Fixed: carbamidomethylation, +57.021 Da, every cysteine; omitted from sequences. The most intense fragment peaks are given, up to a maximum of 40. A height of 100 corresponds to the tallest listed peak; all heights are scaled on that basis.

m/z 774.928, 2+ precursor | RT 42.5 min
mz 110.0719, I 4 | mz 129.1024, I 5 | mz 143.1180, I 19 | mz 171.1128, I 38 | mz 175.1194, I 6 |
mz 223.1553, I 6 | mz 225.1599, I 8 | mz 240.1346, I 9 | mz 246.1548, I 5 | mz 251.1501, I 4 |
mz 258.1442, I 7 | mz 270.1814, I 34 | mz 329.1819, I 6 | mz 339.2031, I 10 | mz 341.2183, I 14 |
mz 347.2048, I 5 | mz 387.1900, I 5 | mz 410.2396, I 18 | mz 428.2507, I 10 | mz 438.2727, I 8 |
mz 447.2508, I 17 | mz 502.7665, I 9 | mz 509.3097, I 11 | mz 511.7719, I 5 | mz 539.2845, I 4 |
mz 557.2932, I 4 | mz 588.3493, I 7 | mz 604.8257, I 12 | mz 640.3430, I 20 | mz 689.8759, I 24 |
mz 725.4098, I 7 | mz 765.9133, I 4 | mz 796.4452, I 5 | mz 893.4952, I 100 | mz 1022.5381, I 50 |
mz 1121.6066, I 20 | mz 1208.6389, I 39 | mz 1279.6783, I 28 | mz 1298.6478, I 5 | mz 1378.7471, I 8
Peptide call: AVVASVEPAHQLTAR
Confidence: 0.99
Modifications: none; Molecular formula: C67H113N21O21; Bond coverage: 12 of 14; Precursor neutral mass: 1547.841 Da
Annotated peaks:
- 175.1194: y1
- 246.1548: y2
- 347.2048: y3
- 588.3493: y5
- 725.4098: y6
- 796.4452: y7
- 893.4952: y8
- 447.2508: y8²⁺
- 1022.5381: y9
- 511.7719: y9²⁺
- 1121.6066: y10
- 1208.6389: y11
- 604.8257: y11²⁺
- 1279.6783: y12
- 640.3430: y12²⁺
- 1378.7471: y13
- 689.8759: y13²⁺
- 171.1128: b2
- 270.1814: b3
- 341.2183: b4
- 428.2507: b5
- 502.7665: y9-H2O²⁺
- 410.2396: b5-H2O
- 509.3097: b6-H2O
- 143.1180: a2
- 240.1346: internal VAS-H2O
- 258.1442: internal VAS
- 387.1900: internal ASVE
- 110.0719: imm H

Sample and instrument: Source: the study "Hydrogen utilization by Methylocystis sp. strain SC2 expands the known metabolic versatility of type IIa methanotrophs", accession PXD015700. This sample is of Methylocystis hydrogenophila origin. The study tests whether the type IIa methanotroph Methylocystis sp. strain SC2 can use hydrogen together with methane to raise biomass and protein yield. Cultures were grown at different CH4/O2 ratios with or without added H2, and their proteomes were compared by label-free proteomics. Recorded for this sample: strain: SC2; material: cells. Enzyme used for proteolysis: trypsin. Instrument of acquisition: Q Exactive.